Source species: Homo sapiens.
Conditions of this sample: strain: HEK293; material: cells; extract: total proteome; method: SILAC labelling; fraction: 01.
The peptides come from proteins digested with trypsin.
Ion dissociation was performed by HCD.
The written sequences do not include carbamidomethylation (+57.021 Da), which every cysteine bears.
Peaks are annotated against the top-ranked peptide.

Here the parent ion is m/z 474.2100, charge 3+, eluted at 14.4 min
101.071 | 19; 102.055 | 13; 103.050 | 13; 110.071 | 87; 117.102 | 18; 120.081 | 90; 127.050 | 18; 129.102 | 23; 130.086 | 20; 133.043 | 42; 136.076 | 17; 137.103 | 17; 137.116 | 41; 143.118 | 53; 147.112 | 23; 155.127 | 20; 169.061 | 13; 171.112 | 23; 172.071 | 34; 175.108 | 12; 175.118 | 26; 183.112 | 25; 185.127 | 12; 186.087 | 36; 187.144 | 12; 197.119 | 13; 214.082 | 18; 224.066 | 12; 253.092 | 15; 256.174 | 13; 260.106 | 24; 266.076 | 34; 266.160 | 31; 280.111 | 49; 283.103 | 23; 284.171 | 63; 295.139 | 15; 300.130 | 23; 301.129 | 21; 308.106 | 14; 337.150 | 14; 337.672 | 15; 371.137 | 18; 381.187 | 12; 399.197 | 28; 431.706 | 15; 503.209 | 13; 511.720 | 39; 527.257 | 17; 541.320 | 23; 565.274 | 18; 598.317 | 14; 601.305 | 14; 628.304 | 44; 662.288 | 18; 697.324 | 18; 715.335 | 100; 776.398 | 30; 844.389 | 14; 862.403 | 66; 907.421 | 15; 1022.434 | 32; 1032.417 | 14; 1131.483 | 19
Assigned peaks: immonium Q (101.071), immonium H (110.071), immonium F (120.081), y1-H2O (129.102), y1-NH3 (130.086), immonium C(cam) (133.043), y1 (147.112), b2 (172.071), internal GQ (186.087), internal DH (253.092), internal VC (260.106), y2-H2O (266.160), internal CF-CO (280.111), b3-NH3 (283.103), y2 (284.171), b3 (300.130), internal CF (308.106), b4-H2O (381.187), b4 (399.197), y7(2+) (431.706), y8-NH3(2+) (503.209), y8(2+) (511.720), y4 (527.257), y5 (628.304), y6-H2O (697.324), y6 (715.335), y7-H2O (844.389), y7 (862.403), b9 (1022.434)
First choice: NGQVCFSTQDHK
Certainty: high
Chemical formula: C58H89N19O21S
Monoisotopic mass: 1419.6201 Da
Precursor error: -8.4 ppm
Explained intensity: 60%
Protein: Protein phosphatase 1B (PPM1B, O75688)
Species: Homo sapiens
Precursor neutral mass: 1419.608 Da
Residues the ladder does not order: N1-G2